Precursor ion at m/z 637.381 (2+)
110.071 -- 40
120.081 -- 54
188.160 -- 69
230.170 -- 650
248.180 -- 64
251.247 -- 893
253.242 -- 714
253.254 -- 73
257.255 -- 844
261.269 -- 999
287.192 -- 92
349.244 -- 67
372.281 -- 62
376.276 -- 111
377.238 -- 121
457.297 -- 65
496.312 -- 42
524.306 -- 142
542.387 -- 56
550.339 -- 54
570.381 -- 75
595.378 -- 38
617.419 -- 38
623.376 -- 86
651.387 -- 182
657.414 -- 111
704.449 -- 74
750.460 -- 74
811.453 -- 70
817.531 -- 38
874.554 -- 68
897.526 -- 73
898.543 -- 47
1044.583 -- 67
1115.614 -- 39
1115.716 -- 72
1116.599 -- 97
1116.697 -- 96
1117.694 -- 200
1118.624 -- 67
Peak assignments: y(1) (376.276) | y(3) (550.339) | y(5) (750.460) | y(6) (897.526) | b(1) (377.238) | b(2) (524.306) | b(5) (811.453) | a(1) (349.244) | a(2) (496.312) | imm(F) (120.081) | whole tag (230.170)
Best candidate: [TMT6plex]-FFLSSSK[TMT6plex]
Chance of being right: 90%
Calculated monoisotopic mass: 1272.7484 Da; Share of listed intensity explained: 21%; Species: Mytilus galloprovincialis; Observed mass: 1272.747 Da; Residues the ladder does not order: L3-S4

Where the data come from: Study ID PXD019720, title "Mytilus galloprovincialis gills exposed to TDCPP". The sample was prepared from Mytilus galloprovincialis. Sample conditions: run type: fraction series; material: gills; mixed conditions: control, solvent control (acetone) and TDCPP 10 µg/L at 7 and 28 days; extract: high pH reversed-phase peptide fraction; fraction: fraction 8. enzyme=trypsin. MS/MS acquired on LTQ Orbitrap Elite.